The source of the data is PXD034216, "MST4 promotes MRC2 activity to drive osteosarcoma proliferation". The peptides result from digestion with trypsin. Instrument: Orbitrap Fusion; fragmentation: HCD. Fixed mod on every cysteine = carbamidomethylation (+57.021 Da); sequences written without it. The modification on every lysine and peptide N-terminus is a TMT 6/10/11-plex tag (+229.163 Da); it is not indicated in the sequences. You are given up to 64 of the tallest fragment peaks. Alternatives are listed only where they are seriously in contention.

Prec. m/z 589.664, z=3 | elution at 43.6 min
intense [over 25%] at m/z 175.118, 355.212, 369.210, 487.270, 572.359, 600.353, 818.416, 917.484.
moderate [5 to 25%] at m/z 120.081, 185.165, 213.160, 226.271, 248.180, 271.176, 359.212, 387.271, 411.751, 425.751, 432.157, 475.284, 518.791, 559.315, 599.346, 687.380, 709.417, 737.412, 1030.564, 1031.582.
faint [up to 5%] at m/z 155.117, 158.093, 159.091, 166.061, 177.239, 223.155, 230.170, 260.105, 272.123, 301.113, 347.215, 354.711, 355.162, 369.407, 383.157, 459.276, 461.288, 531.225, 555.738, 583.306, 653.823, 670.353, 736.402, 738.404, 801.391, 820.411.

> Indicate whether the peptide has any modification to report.
No modification to report.

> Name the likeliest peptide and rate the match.
1. EQLHLVMQGDVIR, very strong

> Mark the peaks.
600.353 is b3, 369.210 is b4²⁺, 487.270 is b2, 917.484 is y8, 818.416 is y7, 572.359 is a3, 175.118 is y1, 387.271 is y3, 737.412 is b4, 687.380 is y6, 1030.564 is y9, 425.751 is b5²⁺, 559.315 is y5, 359.212 is b1, 709.417 is a4, 185.165 is internal LV-CO, 432.157 is internal MQGD, 475.284 is b6²⁺, 213.160 is internal LV, 271.176 is y2-NH3, 459.276 is a2, 670.353 is y6-NH3, 272.123 is internal GDV, 801.391 is y7-NH3, 301.113 is internal QGD, 230.170 is cleaved tag, 260.105 is internal MQ, 158.093 is y1-NH3